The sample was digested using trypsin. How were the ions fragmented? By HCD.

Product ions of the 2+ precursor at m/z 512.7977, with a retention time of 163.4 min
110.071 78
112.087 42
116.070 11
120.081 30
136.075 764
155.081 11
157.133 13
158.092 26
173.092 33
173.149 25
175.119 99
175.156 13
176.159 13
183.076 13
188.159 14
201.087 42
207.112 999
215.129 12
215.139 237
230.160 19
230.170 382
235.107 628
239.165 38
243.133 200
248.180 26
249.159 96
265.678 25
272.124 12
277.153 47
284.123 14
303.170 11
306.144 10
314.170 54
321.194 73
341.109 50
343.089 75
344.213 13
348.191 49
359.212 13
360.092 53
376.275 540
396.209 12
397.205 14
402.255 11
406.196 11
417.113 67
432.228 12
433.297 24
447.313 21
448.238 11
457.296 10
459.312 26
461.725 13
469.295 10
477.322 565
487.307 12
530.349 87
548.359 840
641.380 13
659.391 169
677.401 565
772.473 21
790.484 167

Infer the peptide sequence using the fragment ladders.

With m/z 512.7977 and charge 2+, the precursor has a neutral mass of 1023.581 Da.

Beginning at water plus a proton (19.018), read the y ions from the C-terminus:
y1 376.275: +357.257 = K(+229.16)
y2 477.322: +101.047 = T
y3 548.359: +71.037 = A
y4 677.401: +129.042 = E
y5 790.484: +113.083 = L/I
From the last y ion to the whole peptide (MH+): 234.10 = a gap (could be A + Y, or F + S, or H + P, in either order)

With a proton (1.007) as the starting point, the b ladder from the N-terminus reads:
b2 235.107: +234.100 = a gap (could be A + Y, or F + S, or H + P, in either order)
b3 348.191: +113.084 = L/I

Putting the steps together: [gap 234.100]LEATK(tmt). This is not a full sequence. Each L may be isoleucine.

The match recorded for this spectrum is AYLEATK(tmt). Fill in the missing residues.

234.100 = AY (calculated 234.100)
The peptide's calculated mass is 1023.580 Da.

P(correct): 0.98
Assignments: {"376.275": "y1+", "477.322": "y2+", "548.359": "y3+", "677.401": "y4+", "790.484": "y5+", "235.107": "b2+", "348.191": "b3+", "459.312": "y2-H2O+", "530.349": "y3-H2O+", "659.391": "y4-H2O+", "772.473": "y5-H2O+", "207.112": "a2+", "155.081": "internal AT-H2O", "173.092": "internal AT", "183.076": "internal EA-H2O", "201.087": "internal EA", "215.139": "internal LE-CO", "243.133": "internal LE", "249.159": "internal YL-CO", "277.153": "internal YL", "314.170": "internal LEA", "406.196": "internal YLE", "136.075": "immonium Y", "230.170": "whole tag"}